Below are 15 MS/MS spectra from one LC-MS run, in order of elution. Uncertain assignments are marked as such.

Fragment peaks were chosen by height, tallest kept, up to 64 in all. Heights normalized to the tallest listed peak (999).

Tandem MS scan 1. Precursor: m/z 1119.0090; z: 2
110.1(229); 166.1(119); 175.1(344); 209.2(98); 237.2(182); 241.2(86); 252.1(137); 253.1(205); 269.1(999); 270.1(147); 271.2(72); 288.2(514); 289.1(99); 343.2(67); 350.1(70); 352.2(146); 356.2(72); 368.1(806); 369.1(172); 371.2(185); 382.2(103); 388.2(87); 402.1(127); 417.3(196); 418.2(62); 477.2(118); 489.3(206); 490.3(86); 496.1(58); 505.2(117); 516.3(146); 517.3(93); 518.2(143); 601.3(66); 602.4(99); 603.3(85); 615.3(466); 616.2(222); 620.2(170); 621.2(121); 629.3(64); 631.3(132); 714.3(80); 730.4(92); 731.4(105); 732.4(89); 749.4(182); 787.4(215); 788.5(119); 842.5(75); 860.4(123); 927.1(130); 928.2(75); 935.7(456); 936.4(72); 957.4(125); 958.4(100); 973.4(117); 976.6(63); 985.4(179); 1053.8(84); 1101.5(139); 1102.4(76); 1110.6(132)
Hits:
* MHVHDENNE(+14.02)C(+57.02)GIGDVVEIR, moderate
* MHVHDE(+14.02)NNEC(+57.02)GIGDVVEIR, very weak
The peaks do not settle the modification site.
What each peak is (first sequence): b2+ = 269.1; b3+ = 368.1; y2+ = 288.2; y5+ = 615.3; y16++ = 935.7; y1+ = 175.1; immonium H = 110.1; y5+ M+1 = 616.2; y7+ = 787.4; y3+ = 417.3; b6+ = 749.4; b3+ M+1 = 369.1; b5+ = 620.2; y4+ = 516.3; y9+ = 957.4; y7+ M+1 = 788.5; a4+ = 477.2; b4+ = 505.2; y6+ = 730.4; a2+ = 241.2; b3-H2O+ = 350.1; y3+ M+1 = 418.2

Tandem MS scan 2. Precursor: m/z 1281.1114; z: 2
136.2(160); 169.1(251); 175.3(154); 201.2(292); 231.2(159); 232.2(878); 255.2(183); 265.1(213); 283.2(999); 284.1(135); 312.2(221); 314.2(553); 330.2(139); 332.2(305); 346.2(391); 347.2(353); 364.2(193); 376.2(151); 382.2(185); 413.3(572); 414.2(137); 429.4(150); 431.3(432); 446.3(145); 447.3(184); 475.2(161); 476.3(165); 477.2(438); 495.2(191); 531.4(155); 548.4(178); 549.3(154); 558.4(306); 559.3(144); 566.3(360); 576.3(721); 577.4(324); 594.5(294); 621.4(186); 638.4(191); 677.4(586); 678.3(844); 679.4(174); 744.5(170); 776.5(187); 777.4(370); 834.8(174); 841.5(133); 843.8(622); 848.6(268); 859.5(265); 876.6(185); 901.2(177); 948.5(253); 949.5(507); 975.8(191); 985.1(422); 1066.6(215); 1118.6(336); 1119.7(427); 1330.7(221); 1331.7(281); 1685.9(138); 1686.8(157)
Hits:
* VTETYPANPNGSPNGITAVTTEN(+0.98)GR, strong
Theoretical neutral mass: 2560.2041 Da | Share of listed intensity explained: 52% | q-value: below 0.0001
What each peak is: y2+ = 232.2; y6+ = 678.3; b5-H2O+ = 576.3; y17++ = 843.8; b4-H2O+ = 413.3; y9+ = 949.5; b4+ = 431.3; y11+ = 1119.7; y7+ = 777.4; a5+ = 566.3; y3+ = 347.2; y5+ = 577.4; b5+ = 594.5; b2+ = 201.2; y8+ = 848.6; b8-NH3+ = 859.5; b3-H2O+ = 312.2; y13+ = 1330.7; y20-H2O++ = 975.8; b8+ = 876.6; y6+ M+1 = 679.4; b7-H2O+ = 744.5; y4+ = 476.3; immonium Y = 136.2; y17+ M+1 = 1686.8; y1+ = 175.3; b3+ = 330.2; y17+ = 1685.9; b4-H2O+ M+1 = 414.2

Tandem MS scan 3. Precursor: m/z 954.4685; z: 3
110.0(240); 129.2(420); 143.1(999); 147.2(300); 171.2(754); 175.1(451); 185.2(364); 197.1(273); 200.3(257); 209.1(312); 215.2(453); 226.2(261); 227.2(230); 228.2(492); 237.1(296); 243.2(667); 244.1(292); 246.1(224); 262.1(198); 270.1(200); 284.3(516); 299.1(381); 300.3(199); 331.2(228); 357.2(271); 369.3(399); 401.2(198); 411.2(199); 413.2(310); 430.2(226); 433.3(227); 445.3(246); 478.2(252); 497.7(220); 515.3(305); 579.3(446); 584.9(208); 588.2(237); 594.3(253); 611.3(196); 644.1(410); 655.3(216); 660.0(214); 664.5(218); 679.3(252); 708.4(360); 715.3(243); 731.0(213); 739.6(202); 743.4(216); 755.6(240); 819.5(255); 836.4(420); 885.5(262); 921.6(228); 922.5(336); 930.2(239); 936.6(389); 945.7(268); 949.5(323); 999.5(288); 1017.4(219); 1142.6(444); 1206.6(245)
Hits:
* AVIESENSAERDQLLE(+14.02)NLQEGM(+15.99)EVK, strong
Theoretical neutral mass: 2860.3760 Da | Share of listed intensity explained: 35% | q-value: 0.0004
What each peak is: a2+ = 143.1; b2+ = 171.2; b3+ = 284.3; y2-H2O+ = 228.2; y5+ = 579.3; y7+ = 836.4; y1-H2O+ = 129.2; y6+ = 708.4; y8+ = 949.5; b4+ = 413.2; y1+ = 147.2; y3-H2O+ = 357.2; b15-H2O++ or y7-NH3+ = 819.5; y10+ = 1206.6; b13++ = 715.3; y2+ = 246.1; b7+ = 743.4; b6-H2O+ or y15+++ = 611.3

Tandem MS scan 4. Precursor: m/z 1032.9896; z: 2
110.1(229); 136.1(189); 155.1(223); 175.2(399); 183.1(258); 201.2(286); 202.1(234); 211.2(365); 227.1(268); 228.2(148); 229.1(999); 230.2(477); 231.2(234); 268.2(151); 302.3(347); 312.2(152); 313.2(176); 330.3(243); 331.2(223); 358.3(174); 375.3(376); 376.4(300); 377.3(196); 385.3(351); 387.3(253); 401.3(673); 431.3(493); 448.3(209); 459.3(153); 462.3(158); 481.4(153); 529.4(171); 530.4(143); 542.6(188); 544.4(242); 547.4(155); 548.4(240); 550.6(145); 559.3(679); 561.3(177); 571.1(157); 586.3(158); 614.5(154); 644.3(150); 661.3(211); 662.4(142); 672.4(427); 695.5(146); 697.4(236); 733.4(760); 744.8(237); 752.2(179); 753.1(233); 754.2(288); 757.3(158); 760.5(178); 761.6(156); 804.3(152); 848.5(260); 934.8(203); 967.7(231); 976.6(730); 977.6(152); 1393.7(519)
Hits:
* IPGFEQPW(+3.99)EEDFGKPER, strong
Theoretical neutral mass: 2063.9589 Da | Share of listed intensity explained: 33% | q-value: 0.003
What each peak is: y6+ = 733.4; y16++ = 976.6; y3+ = 401.3; y11+ = 1393.7; b6+ = 672.4; y1+ = 175.2; b2+ = 211.2; y7+ = 848.5; a4+ = 387.3; b5+ = 544.4; y11++ = 697.4; y16-H2O++ = 967.7; y4+ = 529.4; y5+ = 586.3; b3+ = 268.2; a6+ = 644.3

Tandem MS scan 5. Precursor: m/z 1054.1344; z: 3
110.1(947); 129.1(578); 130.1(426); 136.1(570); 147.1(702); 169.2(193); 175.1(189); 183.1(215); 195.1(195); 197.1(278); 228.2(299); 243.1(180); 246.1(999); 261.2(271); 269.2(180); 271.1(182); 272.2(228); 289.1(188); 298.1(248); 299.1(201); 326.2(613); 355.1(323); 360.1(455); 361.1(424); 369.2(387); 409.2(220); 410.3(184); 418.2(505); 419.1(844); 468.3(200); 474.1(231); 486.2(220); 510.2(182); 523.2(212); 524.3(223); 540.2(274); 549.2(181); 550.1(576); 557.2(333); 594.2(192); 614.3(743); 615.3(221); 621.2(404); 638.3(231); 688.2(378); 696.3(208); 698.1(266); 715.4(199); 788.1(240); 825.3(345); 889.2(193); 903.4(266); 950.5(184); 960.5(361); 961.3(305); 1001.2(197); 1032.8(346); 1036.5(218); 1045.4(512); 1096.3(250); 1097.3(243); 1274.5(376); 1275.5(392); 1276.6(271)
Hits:
* C(+57.02)M(+15.99)Q(-17.03)MAMHGVDTPIDYLNSHGTSTPVGDVK, moderate
What each peak is: y2+ = 246.1; immonium H = 110.1; b3+ = 419.1; y6+ = 614.3; y1+ = 147.1; y1-H2O+ = 129.1; b4+ = 550.1; immonium Y = 136.1; b9+ = 1045.4; y4+ = 418.2; b5+ = 621.2; b23++ = 1274.5; y10+ = 960.5; b18++ = 1032.8; y2-H2O+ = 228.2; y9+ = 903.4; y15++ = 788.1; y6+ M+1 = 615.3; b9++ = 523.2; y7+ = 715.4; y19++ = 1001.2; b7+ = 889.2; y18++ = 950.5; y11++ = 549.2

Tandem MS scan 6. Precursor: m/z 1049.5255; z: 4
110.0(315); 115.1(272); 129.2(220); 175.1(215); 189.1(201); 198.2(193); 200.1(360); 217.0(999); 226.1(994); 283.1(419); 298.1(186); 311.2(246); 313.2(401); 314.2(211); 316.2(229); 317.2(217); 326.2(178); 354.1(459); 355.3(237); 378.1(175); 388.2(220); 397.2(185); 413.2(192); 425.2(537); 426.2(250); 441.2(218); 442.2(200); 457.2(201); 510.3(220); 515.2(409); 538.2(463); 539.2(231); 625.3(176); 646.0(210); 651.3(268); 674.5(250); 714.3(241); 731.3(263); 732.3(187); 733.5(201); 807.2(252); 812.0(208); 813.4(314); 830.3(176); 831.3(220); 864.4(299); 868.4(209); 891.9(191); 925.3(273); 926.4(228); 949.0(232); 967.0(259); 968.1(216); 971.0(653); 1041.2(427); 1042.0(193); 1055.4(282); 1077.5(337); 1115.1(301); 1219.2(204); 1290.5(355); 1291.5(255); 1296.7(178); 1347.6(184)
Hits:
* TDVPQGAAILGAISGAH(+57.02)HVHQMAEHYGVPVILHTDHC(+57.02)AK, very weak
* TDVPQGAAILGAISGAHH(+57.02)VHQMAEHYGVPVILHTDHC(+57.02)AK, very weak
* TDVPQGAAILGAISGAHHVH(+57.02)QMAEHYGVPVILHTDHC(+57.02)AK, very weak
* TDVPQGAAILGAISGAHHVHQMAEH(+57.02)YGVPVILHTDHC(+57.02)AK, very weak
The peaks do not settle the modification site.
What each peak is (first sequence): b2+ = 217.0; y4+ = 515.2; y2-H2O+ = 200.1; y11+ = 1290.5; y29+++ or y9-NH3+ = 1077.5; immonium H = 110.0; y30+++ = 1115.1; y23+++ = 925.3; b7-H2O+ = 651.3; y6+ = 731.3; y11+ M+1 = 1291.5; y6-NH3+ = 714.3; y24+++ = 949.0; b3+ = 316.2; y11++ = 646.0; y7+ = 868.4; y34+++ = 1219.2; a2+ = 189.1; b4+ = 413.2; b3-H2O+ = 298.1; y3+ = 378.1

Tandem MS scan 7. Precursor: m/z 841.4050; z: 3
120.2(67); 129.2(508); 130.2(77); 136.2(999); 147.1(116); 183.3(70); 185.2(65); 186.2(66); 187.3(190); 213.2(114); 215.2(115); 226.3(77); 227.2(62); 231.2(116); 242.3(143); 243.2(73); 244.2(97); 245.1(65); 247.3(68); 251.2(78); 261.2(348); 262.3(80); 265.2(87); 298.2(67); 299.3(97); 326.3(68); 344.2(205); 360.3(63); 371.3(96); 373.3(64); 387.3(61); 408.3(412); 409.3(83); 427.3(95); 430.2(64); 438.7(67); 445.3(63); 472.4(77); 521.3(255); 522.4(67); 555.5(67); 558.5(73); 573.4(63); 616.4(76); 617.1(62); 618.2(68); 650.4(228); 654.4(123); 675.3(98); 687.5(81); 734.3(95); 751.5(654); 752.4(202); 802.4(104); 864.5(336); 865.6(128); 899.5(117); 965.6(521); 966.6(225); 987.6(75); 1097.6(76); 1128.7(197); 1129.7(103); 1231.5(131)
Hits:
* LKETTNN(+0.98)GQEDYYTITELFNK, strong
Theoretical neutral mass: 2521.1860 Da | Share of listed intensity explained: 72% | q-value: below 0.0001
What each peak is: immonium Y = 136.2; y6+ = 751.5; y8+ = 965.6; y1-H2O+ = 129.2; y3+ = 408.3; y2+ = 261.2; y7+ = 864.5; y4+ = 521.3; y5+ = 650.4; y8+ M+1 = 966.6; b6++ = 344.2; y6+ M+1 = 752.4; y9+ = 1128.7; b2+ = 242.3; b11+ = 1231.5; y7+ M+1 = 865.6; y1+ = 147.1; b7+ = 802.4; y9+ M+1 = 1129.7; y2-NH3+ = 244.2; b3+ = 371.3; y6-NH3+ = 734.3; y3+ M+1 = 409.3; b6+ = 687.5; b4+ = 472.4; b11++ = 616.4; b9+ = 987.6; immonium F = 120.2; y4+ M+1 = 522.4; b3++ = 186.2; b8++ = 430.2; b5+ = 573.4

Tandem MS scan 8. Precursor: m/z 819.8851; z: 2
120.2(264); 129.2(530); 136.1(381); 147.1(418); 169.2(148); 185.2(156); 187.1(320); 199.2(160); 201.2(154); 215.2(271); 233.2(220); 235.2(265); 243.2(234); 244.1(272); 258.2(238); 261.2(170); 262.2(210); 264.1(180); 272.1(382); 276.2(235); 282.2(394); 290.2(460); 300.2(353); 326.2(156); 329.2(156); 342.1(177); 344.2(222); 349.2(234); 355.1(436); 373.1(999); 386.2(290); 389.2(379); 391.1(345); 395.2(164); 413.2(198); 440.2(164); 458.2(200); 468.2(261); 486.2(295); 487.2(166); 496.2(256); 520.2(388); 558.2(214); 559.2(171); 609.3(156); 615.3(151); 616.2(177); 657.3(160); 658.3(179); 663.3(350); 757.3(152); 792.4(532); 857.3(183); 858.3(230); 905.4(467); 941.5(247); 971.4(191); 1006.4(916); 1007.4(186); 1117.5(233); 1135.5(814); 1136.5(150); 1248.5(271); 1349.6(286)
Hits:
* EC(+57.02)TLETLEE(+14.02)MLEK, strong
Theoretical neutral mass: 1637.7528 Da | Share of listed intensity explained: 48% | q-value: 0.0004
What each peak is: b3-H2O+ = 373.1; y8+ = 1006.4; y9+ = 1135.5; y6+ = 792.4; y7+ = 905.4; b2+ = 290.2; y1+ = 147.1; y4+ = 520.2; b2-H2O+ = 272.1; y3+ = 389.2; y5+ = 663.3; b3+ = 391.1; b4-H2O+ = 486.2; y11+ = 1349.6; y10+ = 1248.5; y2-H2O+ = 258.2; y2+ = 276.2; y9-H2O+ = 1117.5; a2+ = 262.2; y8+ M+1 = 1007.4; b5-H2O+ = 615.3; y9+ M+1 = 1136.5

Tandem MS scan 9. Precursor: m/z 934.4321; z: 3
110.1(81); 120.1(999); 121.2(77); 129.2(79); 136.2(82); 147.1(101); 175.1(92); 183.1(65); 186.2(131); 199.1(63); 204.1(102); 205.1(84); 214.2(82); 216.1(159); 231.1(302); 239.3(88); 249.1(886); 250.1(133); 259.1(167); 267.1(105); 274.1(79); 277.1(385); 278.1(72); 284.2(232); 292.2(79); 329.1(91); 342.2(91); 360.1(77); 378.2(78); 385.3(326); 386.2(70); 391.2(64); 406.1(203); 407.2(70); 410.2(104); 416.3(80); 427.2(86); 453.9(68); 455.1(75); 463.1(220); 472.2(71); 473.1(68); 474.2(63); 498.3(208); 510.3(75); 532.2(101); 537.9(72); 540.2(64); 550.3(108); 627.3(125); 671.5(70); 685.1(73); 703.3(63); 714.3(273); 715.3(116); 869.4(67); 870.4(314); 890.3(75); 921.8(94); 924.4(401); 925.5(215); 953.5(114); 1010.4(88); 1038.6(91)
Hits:
* EFFGSSQLSQFM(+15.99)DQN(+0.98)NPLSEITHK, very weak
* EFFGSSQLSQFM(+15.99)DQ(+0.98)NNPLSEITHK, very weak
* EFFGSSQLSQ(+0.98)FM(+15.99)DQNNPLSEITHK, very weak
* EFFGSSQLSQFM(+15.99)DQNN(+0.98)PLSEITHK, very weak
The peaks do not settle the modification site.
What each peak is (first sequence): immonium F = 120.1; a2+ = 249.1; y8+ = 924.4; b2+ = 277.1; y3+ = 385.3; y6+ = 714.3; y2+ = 284.2; b4-H2O+ or y8++ = 463.1; y8+ M+1 = 925.5; y4+ = 498.3; b3-H2O+ = 406.1; b2-H2O+ = 259.1; y5+ = 627.3; y6+ M+1 = 715.3; y16++ = 953.5; b5-H2O+ = 550.3; y2-NH3+ = 267.1; y1+ = 147.1; y9+ = 1038.6; y17++ = 1010.4; immonium H = 110.1; y1-H2O+ = 129.2; y3+ M+1 = 386.2; b3-H2O+ M+1 = 407.2; a5+ = 540.2; b12++ = 703.3

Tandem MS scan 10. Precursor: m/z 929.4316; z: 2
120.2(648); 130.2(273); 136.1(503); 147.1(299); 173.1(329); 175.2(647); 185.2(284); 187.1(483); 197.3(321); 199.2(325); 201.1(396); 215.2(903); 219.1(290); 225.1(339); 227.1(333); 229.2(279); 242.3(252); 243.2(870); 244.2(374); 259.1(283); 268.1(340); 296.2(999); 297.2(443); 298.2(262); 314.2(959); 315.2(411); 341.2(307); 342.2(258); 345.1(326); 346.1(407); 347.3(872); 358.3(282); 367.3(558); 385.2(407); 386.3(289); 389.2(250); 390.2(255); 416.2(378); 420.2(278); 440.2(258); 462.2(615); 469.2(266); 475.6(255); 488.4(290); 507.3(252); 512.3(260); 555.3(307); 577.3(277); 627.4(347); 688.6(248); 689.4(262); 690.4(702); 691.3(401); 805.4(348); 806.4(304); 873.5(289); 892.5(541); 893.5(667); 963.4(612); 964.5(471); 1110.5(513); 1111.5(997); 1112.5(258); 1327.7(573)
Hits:
* ELAAFSQ(+0.98)FASDLDDATR, strong
Theoretical neutral mass: 1856.8428 Da | Share of listed intensity explained: 44%
What each peak is: b3-H2O+ = 296.2; b3+ = 314.2; a2+ = 215.2; y3+ = 347.3; b2+ = 243.2; y6+ = 690.4; immonium F = 120.2; y1+ = 175.2; y4+ = 462.2; y9+ = 963.4; b4-H2O+ = 367.3; y8+ = 892.5; y10+ = 1110.5; y9+ M+1 = 964.5; b4+ = 385.2; y6+ M+1 = 691.3; y7+ = 805.4; b2-H2O+ = 225.1; y2-NH3+ = 259.1; y5+ = 577.3

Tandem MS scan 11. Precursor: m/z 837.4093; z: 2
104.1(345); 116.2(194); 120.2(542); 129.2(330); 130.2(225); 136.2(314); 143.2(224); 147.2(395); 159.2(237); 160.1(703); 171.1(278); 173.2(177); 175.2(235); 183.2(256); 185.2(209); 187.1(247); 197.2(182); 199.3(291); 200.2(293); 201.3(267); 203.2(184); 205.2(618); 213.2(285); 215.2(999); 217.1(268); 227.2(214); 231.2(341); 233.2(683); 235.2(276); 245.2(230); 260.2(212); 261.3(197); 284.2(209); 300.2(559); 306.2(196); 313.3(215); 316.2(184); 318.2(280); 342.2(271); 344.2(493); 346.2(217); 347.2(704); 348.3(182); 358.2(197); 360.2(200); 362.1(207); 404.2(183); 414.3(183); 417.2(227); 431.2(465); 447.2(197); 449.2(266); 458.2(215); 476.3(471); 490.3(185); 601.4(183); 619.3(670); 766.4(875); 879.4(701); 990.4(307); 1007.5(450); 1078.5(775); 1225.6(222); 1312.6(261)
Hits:
* MTESFAQLFE(+14.02)ESLK, moderate
* MTESFAQLFEE(+14.02)SLK, very weak
The peaks do not settle the modification site.
What each peak is (first sequence): b2-H2O+ = 215.2; y6+ = 766.4; y9+ = 1078.5; y3+ = 347.2; y7+ = 879.4; b2+ = 233.2; y5+ = 619.3; a2+ = 205.2; immonium F = 120.2; b3-H2O+ = 344.2; y4+ = 476.3; b4-H2O+ = 431.2; y8+ = 1007.5; y1+ = 147.2; y1-H2O+ = 129.2; b4+ = 449.2; y11+ = 1312.6; y10+ = 1225.6; y4-H2O+ = 458.2; y2+ = 260.2; b3+ = 362.1; y5-H2O+ = 601.4

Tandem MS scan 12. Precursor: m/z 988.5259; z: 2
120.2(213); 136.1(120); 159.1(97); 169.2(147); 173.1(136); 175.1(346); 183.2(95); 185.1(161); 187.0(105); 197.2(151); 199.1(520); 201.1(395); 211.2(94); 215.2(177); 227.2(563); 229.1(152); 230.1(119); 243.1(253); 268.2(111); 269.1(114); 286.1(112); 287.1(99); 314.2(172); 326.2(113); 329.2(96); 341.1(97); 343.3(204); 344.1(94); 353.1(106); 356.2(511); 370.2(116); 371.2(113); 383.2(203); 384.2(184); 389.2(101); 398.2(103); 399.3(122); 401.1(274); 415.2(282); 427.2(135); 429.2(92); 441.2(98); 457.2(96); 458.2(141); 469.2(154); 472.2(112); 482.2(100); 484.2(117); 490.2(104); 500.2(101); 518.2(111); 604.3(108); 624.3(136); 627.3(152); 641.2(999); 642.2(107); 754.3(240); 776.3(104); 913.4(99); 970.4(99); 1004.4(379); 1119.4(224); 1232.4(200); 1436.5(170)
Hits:
* IIELAGFLDSYIPE(+14.02)PER, moderate
* IIELAGFLDSYIPEPE(+14.02)R, very weak
The peaks do not settle the modification site.
What each peak is (first sequence): y5+ = 641.2; b2+ = 227.2; a2+ = 199.1; b3+ = 356.2; y8+ = 1004.4; y1+ = 175.1; y3+ = 401.1; y6+ = 754.3; y9+ = 1119.4; y10+ = 1232.4; y12+ = 1436.5; b4+ = 469.2; y5-NH3+ = 624.3; immonium Y = 136.1; y2-H2O+ = 286.1; y5+ M+1 = 642.2; a4+ = 441.2

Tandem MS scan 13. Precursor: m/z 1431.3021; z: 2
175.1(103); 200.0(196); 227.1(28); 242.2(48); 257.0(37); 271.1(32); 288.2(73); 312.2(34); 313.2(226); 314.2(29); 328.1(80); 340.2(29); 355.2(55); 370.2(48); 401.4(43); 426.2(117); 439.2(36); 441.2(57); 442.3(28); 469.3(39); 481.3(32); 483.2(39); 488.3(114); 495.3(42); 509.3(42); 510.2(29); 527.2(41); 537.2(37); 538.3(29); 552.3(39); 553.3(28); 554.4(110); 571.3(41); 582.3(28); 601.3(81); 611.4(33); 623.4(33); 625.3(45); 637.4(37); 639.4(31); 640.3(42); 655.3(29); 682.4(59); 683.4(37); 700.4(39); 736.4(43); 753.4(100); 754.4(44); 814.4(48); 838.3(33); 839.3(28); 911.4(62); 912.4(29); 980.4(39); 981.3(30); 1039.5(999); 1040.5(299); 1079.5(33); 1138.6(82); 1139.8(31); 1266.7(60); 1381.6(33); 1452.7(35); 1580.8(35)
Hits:
* AQILQQAGTSVLAQAN(+0.98)QVPQNVLSLLR, strong
* AQILQQAGTSVLAQANQ(+0.98)VPQNVLSLLR, very weak
The peaks do not settle the modification site.
Theoretical neutral mass: 2860.5771 Da | Share of listed intensity explained: 69% | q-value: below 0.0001
What each peak is (first sequence): y9+ = 1039.5; y9+ M+1 = 1040.5; b3+ = 313.2; b2+ = 200.0; b4+ = 426.2; y4+ = 488.3; b5+ = 554.4; y1+ = 175.1; b7+ = 753.4; y10+ = 1138.6; y5+ = 601.3; y2+ = 288.2; b9+ = 911.4; y11+ = 1266.7; y7+ = 814.4; b7+ M+1 = 754.4; b7-NH3+ = 736.4; y3+ = 401.4; b10-H2O+ = 980.4; y6+ = 700.4; b5-NH3+ = 537.2; y14+ = 1580.8; b11-H2O+ = 1079.5; y2-NH3+ = 271.1; y10+ M+1 = 1139.8; b10-H2O+ M+1 = 981.3; b9+ M+1 = 912.4

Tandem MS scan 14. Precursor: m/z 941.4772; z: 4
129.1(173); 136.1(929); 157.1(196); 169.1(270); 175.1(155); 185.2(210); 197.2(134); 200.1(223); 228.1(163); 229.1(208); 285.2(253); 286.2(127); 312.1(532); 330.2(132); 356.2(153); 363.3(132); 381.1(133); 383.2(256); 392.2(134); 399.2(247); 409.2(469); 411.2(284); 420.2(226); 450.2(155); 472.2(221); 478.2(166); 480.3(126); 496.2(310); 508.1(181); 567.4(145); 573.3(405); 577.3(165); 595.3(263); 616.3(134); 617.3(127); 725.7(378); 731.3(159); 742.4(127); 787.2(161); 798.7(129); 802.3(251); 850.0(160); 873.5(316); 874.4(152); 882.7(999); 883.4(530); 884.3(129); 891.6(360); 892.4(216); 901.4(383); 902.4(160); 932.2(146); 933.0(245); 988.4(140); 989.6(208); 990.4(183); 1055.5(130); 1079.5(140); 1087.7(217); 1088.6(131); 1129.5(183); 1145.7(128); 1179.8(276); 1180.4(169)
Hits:
* GVQAM(+15.99)LDAVIDYLPSPVDVPAINGILD(-18.01)DGKDTPAER, weak
* GVQAM(+15.99)LDAVIDYLPSPVD(-18.01)VPAINGILDDGKDTPAER, very weak
* GVQAM(+15.99)LDAVIDYLPSPVDVPAINGILDD(-18.01)GKDTPAER, very weak
The peaks do not settle the modification site.
What each peak is (first sequence): y17++ = 882.7; immonium Y = 136.1; b9-H2O+ = 883.4; y7++ = 409.2; y5+ = 573.3; b9+ = 901.4; y21+++ = 725.7; y8+ = 873.5; y23++ = 1179.8; b3+ = 285.2; b8+ = 802.3; y4+ = 472.2; y21++ or y31+++ = 1087.7; y19++ = 989.6; b2+ = 157.1; b11+ = 1129.5; a2+ = 129.1; b9+ M+1 = 902.4; b7+ = 731.3; y1+ = 175.1; b4+ = 356.2; y8+ M+1 = 874.4; y18++ = 932.2; y9+ = 988.4; b6+ = 616.3; b9-H2O+ M+1 = 884.3

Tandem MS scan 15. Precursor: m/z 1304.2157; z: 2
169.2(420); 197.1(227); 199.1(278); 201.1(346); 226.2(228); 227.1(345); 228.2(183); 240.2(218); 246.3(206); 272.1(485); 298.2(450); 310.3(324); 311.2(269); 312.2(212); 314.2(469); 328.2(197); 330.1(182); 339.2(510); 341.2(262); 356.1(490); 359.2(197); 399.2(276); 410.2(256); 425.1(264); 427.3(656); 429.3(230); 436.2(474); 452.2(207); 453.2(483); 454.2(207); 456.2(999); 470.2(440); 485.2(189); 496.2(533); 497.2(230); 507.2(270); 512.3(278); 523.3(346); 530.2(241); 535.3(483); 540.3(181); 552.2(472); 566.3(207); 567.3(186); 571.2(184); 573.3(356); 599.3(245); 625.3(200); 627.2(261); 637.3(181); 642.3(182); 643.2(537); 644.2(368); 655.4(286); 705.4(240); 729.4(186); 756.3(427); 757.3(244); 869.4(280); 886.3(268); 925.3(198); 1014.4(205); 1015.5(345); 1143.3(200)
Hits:
* LIAELDTPAATLSE(+14.02)DLALNADPLVK, moderate
* LIAELDTPAATLSED(+14.02)LALNADPLVK, very weak
The peaks do not settle the modification site.
What each peak is (first sequence): y4+ = 456.2; b4+ = 427.3; b3+ = 298.2; y7+ or b7+ = 756.3; b2+ = 227.1; b6+ = 655.4; y8+ = 869.4; a2+ = 199.1; a5+ = 512.3; a4+ = 399.2; y3-H2O+ = 341.2; a6+ = 627.2; y6-NH3+ = 625.3; y3+ = 359.2; y5+ = 571.2; y6+ = 642.3; b6-H2O+ = 637.3; b5+ = 540.3

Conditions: Species sampled: Salmonella phage SPN3US. Proteolysis was carried out with trypsin. Instrument | Orbitrap Fusion Lumos. Fragment masses are of low resolution, good to about 0.5 m/z.